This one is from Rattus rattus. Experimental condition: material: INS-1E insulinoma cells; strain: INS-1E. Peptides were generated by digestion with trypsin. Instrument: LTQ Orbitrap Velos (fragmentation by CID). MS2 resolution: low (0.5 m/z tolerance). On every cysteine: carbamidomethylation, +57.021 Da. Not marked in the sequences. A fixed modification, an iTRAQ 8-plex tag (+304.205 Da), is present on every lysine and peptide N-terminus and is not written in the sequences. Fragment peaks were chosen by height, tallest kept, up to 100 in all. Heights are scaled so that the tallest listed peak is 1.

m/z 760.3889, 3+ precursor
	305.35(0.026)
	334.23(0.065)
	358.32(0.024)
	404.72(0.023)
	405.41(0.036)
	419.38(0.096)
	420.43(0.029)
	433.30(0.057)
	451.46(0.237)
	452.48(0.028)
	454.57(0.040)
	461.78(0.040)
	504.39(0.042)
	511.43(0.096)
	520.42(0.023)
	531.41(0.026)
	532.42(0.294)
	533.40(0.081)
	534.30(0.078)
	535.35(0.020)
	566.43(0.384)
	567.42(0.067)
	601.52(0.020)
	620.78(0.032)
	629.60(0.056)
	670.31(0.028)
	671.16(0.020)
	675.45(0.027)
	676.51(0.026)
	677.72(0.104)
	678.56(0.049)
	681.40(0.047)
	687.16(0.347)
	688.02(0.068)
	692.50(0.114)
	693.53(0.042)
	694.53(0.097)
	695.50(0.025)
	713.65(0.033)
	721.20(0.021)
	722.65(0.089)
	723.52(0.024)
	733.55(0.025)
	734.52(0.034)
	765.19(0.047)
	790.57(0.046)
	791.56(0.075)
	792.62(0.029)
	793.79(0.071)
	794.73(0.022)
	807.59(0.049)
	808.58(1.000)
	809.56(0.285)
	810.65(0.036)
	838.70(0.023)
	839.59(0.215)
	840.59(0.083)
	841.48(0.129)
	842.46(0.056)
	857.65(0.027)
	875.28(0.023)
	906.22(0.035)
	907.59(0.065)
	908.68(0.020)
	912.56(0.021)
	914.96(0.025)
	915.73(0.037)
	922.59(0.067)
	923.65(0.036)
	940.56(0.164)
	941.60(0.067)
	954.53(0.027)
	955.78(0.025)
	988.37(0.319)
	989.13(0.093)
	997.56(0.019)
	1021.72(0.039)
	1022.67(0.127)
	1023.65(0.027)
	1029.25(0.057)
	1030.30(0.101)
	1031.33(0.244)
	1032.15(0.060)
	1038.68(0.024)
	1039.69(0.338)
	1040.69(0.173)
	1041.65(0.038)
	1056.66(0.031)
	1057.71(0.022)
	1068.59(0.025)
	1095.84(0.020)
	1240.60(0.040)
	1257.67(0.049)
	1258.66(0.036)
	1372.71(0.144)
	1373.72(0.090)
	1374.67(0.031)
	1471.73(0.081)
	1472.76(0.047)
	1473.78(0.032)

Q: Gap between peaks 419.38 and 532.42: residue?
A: The observed gap, 113.04, agrees with the residue mass of leucine or isoleucine (L/I), 113.08.

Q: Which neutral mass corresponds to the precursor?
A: It comes to 2278.145 Da, via (m/z − 1.00728) × 3.

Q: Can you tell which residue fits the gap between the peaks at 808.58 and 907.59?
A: Gap: 99.01 | Match: valine (V) | Residue mass: 99.07

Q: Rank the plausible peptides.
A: NICFTVW[Dioxidation]DVGGQDK (prob. 90%)

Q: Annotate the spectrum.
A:
808.58 y5
566.43 y2
687.16 b8 2+
1039.69 b6
532.42 b2
809.56 y5 13C
451.46 y1
839.59 b4
1040.69 b6 13C
940.56 b5
1372.71 b8
1022.67 y7
692.50 b3
694.53 y3
419.38 b1
1373.72 b8 13C
840.59 b4 13C
533.40 b2 13C
1471.73 b9
791.56 y5-NH3
567.42 y2 13C
941.60 b5 13C
907.59 y6
1257.67 b7
1472.76 b9 13C
790.57 y5-H2O
693.53 b3 13C
1258.66 b7 13C
734.52 y4-NH3
420.43 b1 13C
792.62 y5-NH3 13C
452.48 y1 13C
675.45 b3-NH3
1023.65 y7 13C
733.55 y4-H2O
695.50 y3 13C
908.68 y6 13C

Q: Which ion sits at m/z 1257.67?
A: Identity of m/z 1257.67: b7 - the first 7 residues (NICFTVW), charge 1+.

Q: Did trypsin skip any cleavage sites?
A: No.

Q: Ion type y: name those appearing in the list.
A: y1, y2, y3, y5, y6 and y7.